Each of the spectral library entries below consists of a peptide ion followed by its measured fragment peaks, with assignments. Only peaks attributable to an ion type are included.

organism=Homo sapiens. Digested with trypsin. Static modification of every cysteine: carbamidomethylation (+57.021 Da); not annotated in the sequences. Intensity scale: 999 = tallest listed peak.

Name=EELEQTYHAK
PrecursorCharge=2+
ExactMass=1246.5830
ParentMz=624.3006
#,m/e,Intensity,Annotation
1,259.088,252,b2
2,354.169,172,b3-H2O
3,355.205,188,y3
4,495.258,126,y8 2+
5,518.281,84,y4
6,550.771,100,y9-H2O 2+
7,551.270,121,y9-NH3 2+
8,559.777,187,y9 2+
9,615.291,772,p-H2O 2+
10,615.796,999,p-NH3 2+
11,619.318,813,y5
12,712.304,73,b6-H2O
13,729.357,74,y6-H2O
14,730.354,194,y6-NH3
15,747.379,801,y6
16,858.412,95,y7-H2O
17,876.422,426,y7
18,989.501,247,y8
19,1012.444,85,b8-H2O
20,1101.479,86,b9
$$$$
Chance of being right: 99%